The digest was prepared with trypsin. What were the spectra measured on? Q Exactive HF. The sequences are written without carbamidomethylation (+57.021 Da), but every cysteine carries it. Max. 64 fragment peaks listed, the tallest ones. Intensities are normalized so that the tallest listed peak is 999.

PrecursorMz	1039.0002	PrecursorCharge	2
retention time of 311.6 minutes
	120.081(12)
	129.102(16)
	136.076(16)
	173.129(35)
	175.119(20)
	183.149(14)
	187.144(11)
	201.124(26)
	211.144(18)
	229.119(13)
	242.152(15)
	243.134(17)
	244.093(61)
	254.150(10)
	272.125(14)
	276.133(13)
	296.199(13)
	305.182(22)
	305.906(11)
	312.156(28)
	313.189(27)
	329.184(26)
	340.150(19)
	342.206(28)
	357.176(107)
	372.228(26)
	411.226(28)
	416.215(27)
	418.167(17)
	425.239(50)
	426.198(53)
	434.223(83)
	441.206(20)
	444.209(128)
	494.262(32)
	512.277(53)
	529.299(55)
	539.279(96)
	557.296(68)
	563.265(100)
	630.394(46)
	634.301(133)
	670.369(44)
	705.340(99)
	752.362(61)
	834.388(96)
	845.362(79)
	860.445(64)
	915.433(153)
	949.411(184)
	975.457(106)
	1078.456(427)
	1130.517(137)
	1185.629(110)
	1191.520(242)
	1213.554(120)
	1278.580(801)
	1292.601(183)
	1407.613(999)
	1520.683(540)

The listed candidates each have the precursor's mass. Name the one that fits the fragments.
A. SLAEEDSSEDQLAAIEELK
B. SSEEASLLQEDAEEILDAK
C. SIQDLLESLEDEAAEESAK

The answer is SIQDLLESLEDEAAEESAK, option C. b and y ions matched to peaks: 1 for A, 0 for B and 17 for C.

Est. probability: 0.99
Peak identities: 1407.61 is y13, 1278.58 is y12, 1520.68 is y14, 1078.46 is y10, 1191.52 is y11, 949.41 is y9, 634.30 is y6, 444.21 is b4, 357.18 is internal-IQD, 563.27 is y5, 705.34 is y7, 834.39 is y8, 539.28 is b5-H2O, 434.22 is y4, 557.30 is b5, 244.09 is internal-QD, 529.30 is a5, 426.20 is b4-H2O, 670.37 is b6, 173.13 is a2, 312.16 is b3-NH3, 416.22 is y4-H2O, 201.12 is b2, 329.18 is b3, 305.18 is y3, 243.13 is internal-LE, 129.10 is y1-H2O, 242.15 is internal-IQ, 272.13 is internal-EAA, 229.12 is internal-DL